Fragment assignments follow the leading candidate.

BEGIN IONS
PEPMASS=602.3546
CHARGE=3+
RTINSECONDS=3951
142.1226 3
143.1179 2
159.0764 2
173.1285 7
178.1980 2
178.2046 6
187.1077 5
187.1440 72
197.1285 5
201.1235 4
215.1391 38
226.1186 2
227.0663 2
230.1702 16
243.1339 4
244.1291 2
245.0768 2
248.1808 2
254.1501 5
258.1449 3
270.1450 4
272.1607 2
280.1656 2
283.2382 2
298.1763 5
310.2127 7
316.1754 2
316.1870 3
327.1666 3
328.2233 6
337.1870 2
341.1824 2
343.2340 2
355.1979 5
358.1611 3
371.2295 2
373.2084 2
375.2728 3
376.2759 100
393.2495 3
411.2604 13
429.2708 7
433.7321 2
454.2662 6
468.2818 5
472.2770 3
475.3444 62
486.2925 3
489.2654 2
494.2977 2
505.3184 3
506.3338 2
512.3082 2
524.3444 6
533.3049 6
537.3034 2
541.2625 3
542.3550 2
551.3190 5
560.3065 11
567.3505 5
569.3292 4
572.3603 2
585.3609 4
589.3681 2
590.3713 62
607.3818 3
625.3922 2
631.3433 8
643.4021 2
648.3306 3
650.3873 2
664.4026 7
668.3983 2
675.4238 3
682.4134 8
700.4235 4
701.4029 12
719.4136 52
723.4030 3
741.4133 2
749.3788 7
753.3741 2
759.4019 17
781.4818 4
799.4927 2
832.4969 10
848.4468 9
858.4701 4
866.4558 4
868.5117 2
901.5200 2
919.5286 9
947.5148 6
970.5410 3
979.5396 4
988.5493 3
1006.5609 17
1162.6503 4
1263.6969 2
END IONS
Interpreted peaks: y1 +K[+229.1629] = 376.2759; y2 +V = 475.3444; y3 +D = 590.3713; y4 +E = 719.4136; y5 +L = 832.4969; y6 +S = 919.5286; y7 +S = 1006.5609; y9 +GV = 1162.6503; y10 +T = 1263.6969; b2 +TI = 215.1391; b3 +L = 328.2233; b4 +T = 429.2708; b5 +L = 542.3550; b6 +T = 643.4021; b7 +G = 700.4235; b8 +V = 799.4927; y3-18 = 572.3603; y4-18 = 701.4029; y6-18 = 901.5200; y7-18 = 988.5493; b2-18 = 197.1285; b3-18 = 310.2127; b4-18 = 411.2604; b5-18 = 524.3444; b6-18 = 625.3922; b7-18 = 682.4134; b8-18 = 781.4818; b9-18 = 868.5117; a2 = 187.1440; int TG = 159.0764; int SL-28 = 173.1285; int VS = 187.1077; int SL = 201.1235; int GVS-18 = 226.1186; int ED-18 = 227.0663; int LE = 243.1339; int GVS = 244.1291; int ED = 245.0768; int LTG-18 = 254.1501; int TGV = 258.1449; int LTG = 272.1607; int TLT-18 = 298.1763; int TLT = 316.1870; int LED = 358.1611; int LTGV = 371.2295; int TLTG = 373.2084; whole tag = 230.1702
First choice: TILTLTGVSSLEDVK[+229.1629], 0.99
Mods: a TMT 6/10/11-plex tag on K15
Calculated mass: 1804.0396 Da
Explained intensity: 74%
Bond coverage: 13 of 14
Protein match: Glycerol-3-phosphate phosphatase (Pgp, Q8CHP8)
Location: 276-290
Observed mass: 1804.042 Da
Order not shown by the fragments: T1-I2

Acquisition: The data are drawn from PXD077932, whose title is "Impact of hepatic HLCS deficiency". Organism: Mus musculus. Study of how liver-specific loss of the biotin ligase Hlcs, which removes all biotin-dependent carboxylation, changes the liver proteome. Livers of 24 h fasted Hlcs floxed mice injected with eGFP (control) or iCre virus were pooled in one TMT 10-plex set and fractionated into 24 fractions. Experimental condition: run type: fraction series; material: liver; genotype: Hlcs floxed; time: 24 h fasted; tmt mix: eGFP-injected control and iCre-injected Hlcs liver knockout; fraction: 3. Proteolysis was carried out with trypsin. MS instrument: Orbitrap Fusion Lumos | fragmentation: HCD.